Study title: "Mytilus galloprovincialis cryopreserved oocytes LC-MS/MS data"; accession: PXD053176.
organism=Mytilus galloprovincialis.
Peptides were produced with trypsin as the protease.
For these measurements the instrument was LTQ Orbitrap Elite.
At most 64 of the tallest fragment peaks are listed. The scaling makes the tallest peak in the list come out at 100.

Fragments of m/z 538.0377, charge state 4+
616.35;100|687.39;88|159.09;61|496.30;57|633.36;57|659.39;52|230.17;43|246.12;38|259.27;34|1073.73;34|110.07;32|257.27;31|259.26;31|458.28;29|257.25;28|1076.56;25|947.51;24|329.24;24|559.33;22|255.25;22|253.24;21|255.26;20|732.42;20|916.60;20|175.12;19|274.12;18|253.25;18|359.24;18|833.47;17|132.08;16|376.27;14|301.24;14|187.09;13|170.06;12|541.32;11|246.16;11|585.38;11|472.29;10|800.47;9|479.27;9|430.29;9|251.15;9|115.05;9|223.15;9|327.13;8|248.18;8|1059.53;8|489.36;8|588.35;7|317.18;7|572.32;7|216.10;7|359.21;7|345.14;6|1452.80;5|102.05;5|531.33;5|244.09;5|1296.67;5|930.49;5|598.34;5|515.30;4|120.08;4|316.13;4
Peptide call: [TMT6plex]-VETGALSWENTVHHIAR
Match confidence: 99%
Chemical formula: C92[13C]4H150N27[15N]O28
Calculated monoisotopic mass: 2148.1279 Da
Observed mass: 2148.122 Da
Residues whose order the peaks leave open: S7-W8
Assignments: immonium E (102.05), immonium H (110.07), immonium W (159.09), y1 (175.12), HI-CO internal (223.15), tag ion (230.17), EN internal (244.09), SW-CO internal (246.12), y2 (246.16), HI internal (251.15), SW internal (274.12), a1 (301.24), WE internal (316.13), y5^2+ (317.18), ENT-H2O internal (327.13), b1 (329.24), ENT internal (345.14), y3 (359.24), a2 (430.29), b2 (458.28), y4-NH3 (479.27), y4 (496.30), a3 (531.33), b3-H2O (541.32), b3 (559.33), a4 (588.35), b4-H2O (598.34), b4 (616.35), y5 (633.36), a5 (659.39), b5 (687.39), y6 (732.42), b6 (800.47), y7 (833.47), y8-NH3 (930.49), y8 (947.51), y9-NH3 (1059.53), y9 (1076.56)